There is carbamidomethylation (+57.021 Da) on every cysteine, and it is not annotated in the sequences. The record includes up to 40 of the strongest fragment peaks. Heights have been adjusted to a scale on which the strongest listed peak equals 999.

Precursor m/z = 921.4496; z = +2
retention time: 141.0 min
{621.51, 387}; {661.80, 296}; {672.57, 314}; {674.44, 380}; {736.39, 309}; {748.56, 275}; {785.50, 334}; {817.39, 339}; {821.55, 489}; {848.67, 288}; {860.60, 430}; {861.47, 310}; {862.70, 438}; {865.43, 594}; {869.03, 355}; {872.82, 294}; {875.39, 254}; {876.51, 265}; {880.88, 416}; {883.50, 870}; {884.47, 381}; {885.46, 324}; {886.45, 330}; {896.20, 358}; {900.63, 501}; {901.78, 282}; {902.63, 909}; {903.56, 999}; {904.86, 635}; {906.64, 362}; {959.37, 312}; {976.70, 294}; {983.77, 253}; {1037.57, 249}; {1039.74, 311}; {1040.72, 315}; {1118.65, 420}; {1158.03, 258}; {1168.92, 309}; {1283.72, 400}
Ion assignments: 621.51 y5; 736.39 y6; 883.50 y7; 1039.74 y9; 1168.92 y10; 1283.72 y11; 821.55 y14(2+); 674.44 b6; 860.60 b8; 959.37 b9; 785.50 b7-H2O; 884.47 y7+i
Putative peptide: LSWTADEGVFDN(deam)FVLK - 90%
Modified residues: deamidation on N12; Calculated monoisotopic mass: 1840.8883 Da; Mass error: -2.0 ppm; Protein: Tenascin (TNC, P24821); Protein positions: 1638-1653; Species: Homo sapiens; Neutral mass: 1840.885 Da; Stretches of unproven order: L1-S2, W3-A5, N12-K16

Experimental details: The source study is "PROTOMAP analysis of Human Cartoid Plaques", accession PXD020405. The biological source of the sample is Homo sapiens. The sample: material: carotid atherosclerotic plaque tissue; clinical group: carotid atherosclerosis; method: SDS-PAGE in-gel tryptic digest, label-free LC-MS/MS; fraction: gel band 1. Enzymatic digestion was performed using trypsin. Method used for fragmentation: CID. Fragment masses are of low resolution, good to about 0.5 m/z.